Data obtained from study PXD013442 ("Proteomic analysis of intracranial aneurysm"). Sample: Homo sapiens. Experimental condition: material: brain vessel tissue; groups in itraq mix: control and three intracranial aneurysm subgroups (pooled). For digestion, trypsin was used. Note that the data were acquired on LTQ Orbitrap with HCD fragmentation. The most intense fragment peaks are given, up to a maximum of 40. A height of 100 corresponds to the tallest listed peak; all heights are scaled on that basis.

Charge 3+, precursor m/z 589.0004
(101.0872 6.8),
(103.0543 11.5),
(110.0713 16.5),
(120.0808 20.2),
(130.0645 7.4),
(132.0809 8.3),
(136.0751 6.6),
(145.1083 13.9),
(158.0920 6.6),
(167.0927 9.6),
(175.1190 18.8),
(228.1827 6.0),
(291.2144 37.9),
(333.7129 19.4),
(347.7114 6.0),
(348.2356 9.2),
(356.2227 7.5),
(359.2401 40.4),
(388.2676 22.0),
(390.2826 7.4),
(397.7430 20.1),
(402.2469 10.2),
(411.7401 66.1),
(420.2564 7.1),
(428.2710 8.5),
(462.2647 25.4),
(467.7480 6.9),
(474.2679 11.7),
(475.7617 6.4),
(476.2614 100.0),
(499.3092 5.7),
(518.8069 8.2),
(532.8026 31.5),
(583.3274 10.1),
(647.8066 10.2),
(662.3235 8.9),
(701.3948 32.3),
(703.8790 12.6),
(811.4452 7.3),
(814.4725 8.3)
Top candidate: [iTRAQ4plex]-NK[iTRAQ4plex]YQELINDIAR [firm]
Calculated monoisotopic mass: 1763.9774 Da | Precursor error: +1.1 ppm | Bond coverage: 7 of 11 | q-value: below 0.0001 | Order not fixed by the main ion series: N1-Y3, I7-N8, I10-A11
What each peak is:
mz,ion
136.0751,imm. Y
145.1083,cleaved tag
158.0920,y1-NH3
175.1190,y1
347.7114,b3^2
359.2401,y3
411.7401,b4^2
467.7480,b5-NH3^2
474.2679,y4
476.2614,b5^2
532.8026,b6^2
583.3274,parent-NH3^3
701.3948,y6
703.8790,b9^2
814.4725,y7